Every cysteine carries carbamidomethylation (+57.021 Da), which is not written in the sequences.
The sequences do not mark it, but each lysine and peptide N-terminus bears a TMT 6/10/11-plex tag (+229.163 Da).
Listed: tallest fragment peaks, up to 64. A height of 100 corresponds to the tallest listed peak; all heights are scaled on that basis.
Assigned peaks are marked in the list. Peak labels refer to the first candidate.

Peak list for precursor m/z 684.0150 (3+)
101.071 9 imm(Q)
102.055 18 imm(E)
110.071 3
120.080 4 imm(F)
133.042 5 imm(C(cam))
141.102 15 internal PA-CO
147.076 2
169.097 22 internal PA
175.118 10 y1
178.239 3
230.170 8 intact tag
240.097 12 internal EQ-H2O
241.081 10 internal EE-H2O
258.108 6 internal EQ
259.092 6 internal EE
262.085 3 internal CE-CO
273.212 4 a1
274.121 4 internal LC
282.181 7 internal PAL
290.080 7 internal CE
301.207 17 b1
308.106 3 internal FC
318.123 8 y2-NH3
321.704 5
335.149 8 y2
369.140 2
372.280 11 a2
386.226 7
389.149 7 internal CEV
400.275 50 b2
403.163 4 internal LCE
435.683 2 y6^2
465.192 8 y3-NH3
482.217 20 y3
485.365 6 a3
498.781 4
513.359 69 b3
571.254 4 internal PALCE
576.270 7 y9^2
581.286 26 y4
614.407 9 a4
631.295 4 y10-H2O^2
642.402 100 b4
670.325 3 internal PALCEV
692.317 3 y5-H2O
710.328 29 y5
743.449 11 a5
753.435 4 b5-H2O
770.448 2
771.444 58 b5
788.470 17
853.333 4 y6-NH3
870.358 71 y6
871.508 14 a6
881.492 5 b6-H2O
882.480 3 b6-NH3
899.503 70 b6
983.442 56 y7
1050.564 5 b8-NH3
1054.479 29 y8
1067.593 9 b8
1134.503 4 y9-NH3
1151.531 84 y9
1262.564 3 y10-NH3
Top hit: AVIEEQPALCEVFCR, almost certain
Elemental formula: C86[13C]4H145N22[15N]O27S2; Monoisotopic mass: 2049.0226 Da; Mass error: +0.3 ppm; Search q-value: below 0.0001; Protein: Glutathione hydrolase (GGT1, A0ABI7Z0N0); Species: Felis catus; Order taken from the database: none

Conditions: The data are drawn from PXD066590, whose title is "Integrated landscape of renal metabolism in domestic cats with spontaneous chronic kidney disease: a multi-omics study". Derived from Felis catus. Sample details: material: kidney medulla. enzyme=trypsin. Which instrument? Orbitrap Fusion Lumos.